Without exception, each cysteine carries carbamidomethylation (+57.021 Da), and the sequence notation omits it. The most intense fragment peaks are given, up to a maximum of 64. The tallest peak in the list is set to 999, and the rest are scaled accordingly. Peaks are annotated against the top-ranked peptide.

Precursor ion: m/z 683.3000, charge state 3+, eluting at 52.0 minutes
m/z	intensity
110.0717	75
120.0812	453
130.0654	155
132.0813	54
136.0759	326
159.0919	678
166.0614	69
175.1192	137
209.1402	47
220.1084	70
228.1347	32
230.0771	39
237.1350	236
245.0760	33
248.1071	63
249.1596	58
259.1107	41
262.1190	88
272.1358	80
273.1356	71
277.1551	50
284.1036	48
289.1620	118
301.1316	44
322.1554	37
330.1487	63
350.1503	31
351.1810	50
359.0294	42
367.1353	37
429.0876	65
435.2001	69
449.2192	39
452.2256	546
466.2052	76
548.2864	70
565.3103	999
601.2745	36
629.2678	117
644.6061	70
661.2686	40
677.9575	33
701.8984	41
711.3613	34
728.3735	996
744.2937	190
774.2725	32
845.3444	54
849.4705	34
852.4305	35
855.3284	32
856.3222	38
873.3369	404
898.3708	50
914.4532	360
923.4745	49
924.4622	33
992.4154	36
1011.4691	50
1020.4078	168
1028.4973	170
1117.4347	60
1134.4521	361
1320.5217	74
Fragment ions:
| m/z | ion |
|---|---|
| 175.12 | y1+ |
| 289.16 | y2+ |
| 452.23 | y3+ |
| 565.31 | y4+ |
| 728.37 | y5+ |
| 914.45 | y6+ |
| 1028.50 | y7+ |
| 237.14 | b2+ |
| 351.18 | b3+ |
| 466.21 | b4+ |
| 629.27 | b5+ |
| 744.29 | b6+ |
| 873.34 | b7+ |
| 1020.41 | b8+ |
| 1134.45 | b9+ |
| 1320.52 | b10+ |
| 272.14 | y2-NH3+ |
| 435.20 | y3-NH3+ |
| 548.29 | y4-NH3+ |
| 449.22 | y6-NH3++ |
| 1011.47 | y7-NH3+ |
| 855.33 | b7-H2O+ |
| 209.14 | a2+ |
| 601.27 | a5+ |
| 845.34 | a7+ |
| 992.42 | a8+ |
| 230.08 | internal ND |
| 245.08 | internal DE |
| 249.16 | internal YL-CO |
| 262.12 | internal FN |
| 273.14 | internal NW-CO |
| 277.16 | internal YL |
| 301.13 | internal NW |
| 322.16 | internal WY-CO |
| 350.15 | internal WY |
| 367.14 | internal HND |
| 110.07 | immonium H |
| 120.08 | immonium F |
| 136.08 | immonium Y |
| 159.09 | immonium W |
ID: VHNDYDEFNWYLYNR (90%)
Chemical formula: C95H122N24O28
Calculated monoisotopic mass: 2046.8860 Da
Share of listed intensity explained: 86%
Bond coverage: 13 of 14
Protein: Glycerophosphodiester phosphodiesterase domain-containing protein 5 (GDPD5, Q8WTR4)
Order not shown by the fragments: V1-H2

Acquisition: Source organism: Homo sapiens. Fragmentation = HCD.